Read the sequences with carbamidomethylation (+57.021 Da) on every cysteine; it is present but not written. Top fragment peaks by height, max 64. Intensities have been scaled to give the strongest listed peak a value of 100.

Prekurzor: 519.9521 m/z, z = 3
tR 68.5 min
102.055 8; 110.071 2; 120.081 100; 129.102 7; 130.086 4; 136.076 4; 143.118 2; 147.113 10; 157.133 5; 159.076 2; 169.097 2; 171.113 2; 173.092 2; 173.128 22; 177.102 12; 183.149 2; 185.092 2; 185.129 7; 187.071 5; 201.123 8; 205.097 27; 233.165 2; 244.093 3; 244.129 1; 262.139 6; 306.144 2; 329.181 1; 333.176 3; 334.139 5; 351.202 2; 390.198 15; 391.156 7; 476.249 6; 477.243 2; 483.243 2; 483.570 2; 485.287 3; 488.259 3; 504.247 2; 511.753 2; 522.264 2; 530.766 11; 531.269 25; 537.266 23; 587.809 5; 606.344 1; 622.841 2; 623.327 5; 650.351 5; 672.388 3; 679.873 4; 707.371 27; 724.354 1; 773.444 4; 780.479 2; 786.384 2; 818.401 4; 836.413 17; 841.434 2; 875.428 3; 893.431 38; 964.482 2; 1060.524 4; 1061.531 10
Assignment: SLIAIPSISRDEEK (doubtful, 30%) or SLIAIPSLSRDEEK (doubtful, 30%)
Peak assignments for the leading candidate: 102.055: imm E | 129.102: y1-H2O | 130.086: y1-NH3 | 147.113: y1 | 173.128: a2 | 201.123: b2 | 522.264: y9-NH3(2+) | 530.766: y9(2+) | 1060.524: y9
Probable second peptide in the scan: FGEGIFGADK [z=2] - 205.097: b2 | 262.139: y2 | 333.176: y3 | 334.139: b3 | 390.198: y4 | 504.247: b5 | 537.266: y5 | 650.351: y6 | 707.371: y7 | 836.413: y8 | 893.431: y9

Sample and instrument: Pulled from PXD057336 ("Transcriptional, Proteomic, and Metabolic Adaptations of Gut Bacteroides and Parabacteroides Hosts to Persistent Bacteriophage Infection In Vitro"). Proteolysis was carried out with trypsin. Spectra were acquired by HCD fragmentation; the instrument was Orbitrap Exploris 480.